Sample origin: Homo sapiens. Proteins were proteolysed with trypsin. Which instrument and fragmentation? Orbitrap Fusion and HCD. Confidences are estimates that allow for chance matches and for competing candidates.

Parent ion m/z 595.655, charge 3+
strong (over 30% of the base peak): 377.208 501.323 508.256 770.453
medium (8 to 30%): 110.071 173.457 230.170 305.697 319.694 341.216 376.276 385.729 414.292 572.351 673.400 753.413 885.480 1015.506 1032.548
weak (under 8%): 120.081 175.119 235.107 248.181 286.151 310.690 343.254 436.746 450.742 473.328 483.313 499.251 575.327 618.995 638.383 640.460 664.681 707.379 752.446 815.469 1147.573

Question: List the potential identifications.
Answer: (+229.16)-IASHDFDPTGLVQR
P(correct): 99%

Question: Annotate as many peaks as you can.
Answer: 110.07 [imm H] | 120.08 [imm F] | 175.12 [y1+] | 230.17 [tag ion] | 286.15 [y2-NH3+] | 310.69 [b4-H2O++] | 319.69 [b4++] | 341.22 [internal LVQ] | 343.25 [b1+] | 377.21 [b5++] | 385.73 [y7++] | 414.29 [b2+] | 450.74 [b6++] | 473.33 [a3+] | 483.31 [b3-H2O+] | 499.25 [b7-H2O++] | 501.32 [b3+] | 508.26 [b7++] | 572.35 [y5+] | 638.38 [b4+] | 673.40 [y6+] | 752.45 [y7-H2O+] | 753.41 [b5+] | 770.45 [y7+] | 885.48 [y8+] | 1015.51 [b7+] | 1032.55 [y9+] | 1147.57 [y10+]

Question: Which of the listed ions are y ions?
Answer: y1, y5, y6, y7, y8, y9 and y10.

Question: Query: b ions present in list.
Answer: b1, b2, b3, b4, b5, b6 and b7.